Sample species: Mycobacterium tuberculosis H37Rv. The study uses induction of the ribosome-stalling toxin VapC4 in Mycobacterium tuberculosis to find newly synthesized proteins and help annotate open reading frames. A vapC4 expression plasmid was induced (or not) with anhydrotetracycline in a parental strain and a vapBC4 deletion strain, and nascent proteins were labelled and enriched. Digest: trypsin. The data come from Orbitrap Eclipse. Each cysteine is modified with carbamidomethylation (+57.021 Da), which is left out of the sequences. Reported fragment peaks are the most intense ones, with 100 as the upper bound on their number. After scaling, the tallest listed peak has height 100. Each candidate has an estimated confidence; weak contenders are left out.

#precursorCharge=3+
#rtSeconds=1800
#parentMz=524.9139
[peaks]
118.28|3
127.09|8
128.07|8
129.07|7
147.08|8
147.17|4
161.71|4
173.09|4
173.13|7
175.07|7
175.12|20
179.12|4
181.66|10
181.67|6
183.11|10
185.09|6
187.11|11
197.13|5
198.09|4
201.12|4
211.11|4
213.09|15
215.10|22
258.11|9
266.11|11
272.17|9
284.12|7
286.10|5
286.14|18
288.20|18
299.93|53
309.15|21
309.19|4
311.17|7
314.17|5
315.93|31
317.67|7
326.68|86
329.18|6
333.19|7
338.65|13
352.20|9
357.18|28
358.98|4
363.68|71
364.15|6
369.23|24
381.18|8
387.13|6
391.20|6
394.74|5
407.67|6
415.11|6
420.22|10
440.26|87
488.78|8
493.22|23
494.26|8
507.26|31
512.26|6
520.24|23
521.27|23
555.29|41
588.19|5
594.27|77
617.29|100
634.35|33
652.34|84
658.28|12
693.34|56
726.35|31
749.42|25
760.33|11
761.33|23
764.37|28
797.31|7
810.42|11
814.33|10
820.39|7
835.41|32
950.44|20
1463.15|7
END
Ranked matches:
1) SSANTNTSSAPDAPPR [firm]
Mods: none; Precursor error: +1.5 ppm; Bond coverage: 8 of 15; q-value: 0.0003; Protein: HTH-type transcriptional repressor KstR (kstR, P96856); Location: 2-17; Species: Mycobacterium tuberculosis; Measured neutral mass: 1571.720 Da; Order taken from the database: A3-S8, S9-A10
Ion assignments:
175.12 → y1
272.17 → y2
369.23 → y3
440.26 → y4
555.29 → y5
652.34 → y6
326.68 → y6^2+
810.42 → y8
175.07 → b2
352.20 → y3-17
317.67 → y6-18^2+
658.28 → b7-18
147.08 → a2
284.12 → internal APD
381.18 → internal PDAP
Probable co-eluting peptide: VDAAVTGCTR [z=2] - b2 215.10, b3 286.14, b4 357.18, y4 493.22, y5 594.27, y6 693.34, y7 764.37, y8 835.41, y9 950.44